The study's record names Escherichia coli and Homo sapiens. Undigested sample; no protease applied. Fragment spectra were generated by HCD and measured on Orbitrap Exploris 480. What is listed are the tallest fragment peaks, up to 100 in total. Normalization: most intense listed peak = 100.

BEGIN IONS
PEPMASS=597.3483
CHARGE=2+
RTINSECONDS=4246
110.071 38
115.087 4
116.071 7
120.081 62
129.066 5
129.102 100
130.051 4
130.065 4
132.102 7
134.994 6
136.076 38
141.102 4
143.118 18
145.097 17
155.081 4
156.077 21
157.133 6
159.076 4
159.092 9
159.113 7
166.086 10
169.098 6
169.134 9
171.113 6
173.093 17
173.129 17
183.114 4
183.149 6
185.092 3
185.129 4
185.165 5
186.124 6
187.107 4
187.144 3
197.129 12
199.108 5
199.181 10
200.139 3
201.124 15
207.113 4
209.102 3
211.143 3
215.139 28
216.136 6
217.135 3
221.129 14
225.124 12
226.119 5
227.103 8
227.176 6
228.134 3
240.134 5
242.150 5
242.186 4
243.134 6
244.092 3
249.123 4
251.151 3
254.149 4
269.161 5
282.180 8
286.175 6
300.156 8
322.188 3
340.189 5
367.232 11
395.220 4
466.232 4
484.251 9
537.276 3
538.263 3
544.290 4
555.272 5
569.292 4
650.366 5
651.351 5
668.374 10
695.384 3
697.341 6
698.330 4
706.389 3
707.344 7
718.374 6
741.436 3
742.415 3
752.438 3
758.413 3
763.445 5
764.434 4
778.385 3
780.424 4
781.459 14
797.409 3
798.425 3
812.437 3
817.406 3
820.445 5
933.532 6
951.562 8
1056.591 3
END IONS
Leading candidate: ELGIILAHTNL
Confidence: 99%
Runners-up: none in contention
Mods: none; Calculated monoisotopic mass: 1192.6816 Da; Precursor error: +0.4 ppm; Explained intensity: 20%; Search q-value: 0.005; Protein match: Bifunctional purine biosynthesis protein ATIC (ATIC, P31939); Residues: 577-587; Neutral mass: 1192.682 Da
Explained peaks: 110.071 (Imm-H); 132.102 (y1); 215.139 (a2); 225.124 (b2-H2O); 228.134 (y2-H2O); 243.134 (b2); 300.156 (b3); 322.188 (int LAH); 484.251 (y4); 537.276 (y5-H2O); 538.263 (y5-NH3); 650.366 (y6-H2O); 651.351 (y6-NH3); 668.374 (y6); 763.445 (y7-H2O); 764.434 (y7-NH3); 781.459 (y7); 951.562 (y9)